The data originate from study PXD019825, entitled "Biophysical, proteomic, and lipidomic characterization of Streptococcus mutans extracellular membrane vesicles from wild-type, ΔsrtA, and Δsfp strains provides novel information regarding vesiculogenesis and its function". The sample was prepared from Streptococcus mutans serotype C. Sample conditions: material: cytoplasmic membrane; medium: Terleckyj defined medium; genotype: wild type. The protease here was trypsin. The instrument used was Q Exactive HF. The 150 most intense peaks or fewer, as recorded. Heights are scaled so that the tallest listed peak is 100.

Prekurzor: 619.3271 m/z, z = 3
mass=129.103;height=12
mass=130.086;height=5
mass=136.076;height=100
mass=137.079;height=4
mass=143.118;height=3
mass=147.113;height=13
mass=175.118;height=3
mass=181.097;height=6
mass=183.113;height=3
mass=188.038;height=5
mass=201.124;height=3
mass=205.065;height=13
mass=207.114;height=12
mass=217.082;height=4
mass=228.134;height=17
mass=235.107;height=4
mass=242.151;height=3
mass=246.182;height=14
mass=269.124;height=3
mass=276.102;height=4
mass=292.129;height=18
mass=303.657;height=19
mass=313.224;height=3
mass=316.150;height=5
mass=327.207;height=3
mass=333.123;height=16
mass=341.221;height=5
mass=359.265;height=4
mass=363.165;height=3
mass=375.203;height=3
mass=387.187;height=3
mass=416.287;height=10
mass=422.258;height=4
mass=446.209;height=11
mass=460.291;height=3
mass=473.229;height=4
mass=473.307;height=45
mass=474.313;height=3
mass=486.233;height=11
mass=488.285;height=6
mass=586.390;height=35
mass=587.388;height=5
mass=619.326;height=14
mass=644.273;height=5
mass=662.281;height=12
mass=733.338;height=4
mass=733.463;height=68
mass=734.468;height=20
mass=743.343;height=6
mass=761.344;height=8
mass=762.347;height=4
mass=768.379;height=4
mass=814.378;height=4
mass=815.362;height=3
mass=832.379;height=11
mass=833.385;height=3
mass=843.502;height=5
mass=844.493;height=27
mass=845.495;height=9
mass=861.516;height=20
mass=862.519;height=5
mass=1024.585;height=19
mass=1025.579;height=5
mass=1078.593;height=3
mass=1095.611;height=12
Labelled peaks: y1 +K at 147.113, y2 +V at 246.182, y3 +L at 359.265, y4 +G at 416.287, y5 +G at 473.307, y6 +L at 586.390, y7 +F at 733.463, y8 +Q at 861.516, y9 +Y at 1024.585, y10 +A at 1095.611, b2 +GM[Oxidation] at 205.065, b3 +Q at 333.123, b4 +L at 446.209, b6 +SE at 662.281, b7 +V at 761.344, b8 +A at 832.379, y1-H2O at 129.103, y1-NH3 at 130.086, y8-NH3 at 844.493, y10-NH3 at 1078.593, b3-CH4SO at 269.124, b6-H2O at 644.273, b7-H2O at 743.343, b8-H2O at 814.378, b8-NH3 at 815.362, precursor 3+ at 619.326, int. LS-H2O at 183.113, int. LS at 201.124, int. AY-CO at 207.114, int. SE at 217.082, int. LGG at 228.134, int. AY at 235.107, int. QL at 242.151, int. M[Oxidation]Q at 276.102, int. YQ at 292.129, int. SEV at 316.150, int. LGGL at 341.221, int. AYQ at 363.165, int. FLGG at 375.203, int. SEVA at 387.187, immonium Y at 136.076, immonium Y isotope at 137.079, y5 isotope at 474.313, y6 isotope at 587.388, y7 isotope at 734.468, b7 isotope at 762.347, b8 isotope at 833.385, y8-NH3 isotope at 845.495, y8 isotope at 862.519
Rank 1: GM[Oxidation]QLSEVAYQFLGGLVK (prob. 99%)
PTMs: oxidation on M2 | Monoisotopic mass: 1854.9550 Da | Precursor mass error: +2.4 ppm | Share of listed intensity explained: 88% | Source protein: Glutamine synthetase (glnA, A0AAX1K149) | Species: Streptococcus mutans | Residues the ladder does not order: G1-M2, S5-E6